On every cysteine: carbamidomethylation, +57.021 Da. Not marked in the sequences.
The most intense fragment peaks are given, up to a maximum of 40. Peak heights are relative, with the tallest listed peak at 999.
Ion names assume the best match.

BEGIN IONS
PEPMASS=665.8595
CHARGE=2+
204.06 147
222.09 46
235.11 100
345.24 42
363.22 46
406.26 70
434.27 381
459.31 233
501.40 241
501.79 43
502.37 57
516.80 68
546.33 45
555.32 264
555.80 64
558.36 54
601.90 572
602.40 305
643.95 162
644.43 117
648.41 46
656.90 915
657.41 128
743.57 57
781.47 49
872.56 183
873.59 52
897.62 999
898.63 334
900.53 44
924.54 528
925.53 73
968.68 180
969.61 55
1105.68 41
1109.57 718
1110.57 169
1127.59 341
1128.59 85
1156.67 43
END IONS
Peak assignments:
363.22: b4
406.26: a5
434.27: b5
459.31: y4
601.90: y11²⁺
644.43: b7
656.90: precursor-H2O²⁺
743.57: b8
872.56: b9
873.59: b9+i
897.62: y8
898.63: y8+i
968.68: y9
969.61: b10
1105.68: y10
1156.67: a12
Sequence: GAPHAPLVEPQSK
P(correct): 0.99
PTMs: none; Theoretical neutral mass: 1329.7041 Da; Error: +0.3 ppm; Explained intensity: 53%; Cleavages seen: 8 of 12; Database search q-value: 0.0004; Organism: Acidithiobacillus caldus; Precursor neutral mass: 1329.704 Da; Stretches of unproven order: G1-A2, P6-L7, Q11-K13

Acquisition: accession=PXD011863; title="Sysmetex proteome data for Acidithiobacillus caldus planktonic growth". Taxonomy: Acidithiobacillus caldus. Conditions of this sample: material: planktonic cells. For digestion, trypsin was used. The data come from LTQ Orbitrap Elite. MS2 resolution: low (0.5 m/z tolerance).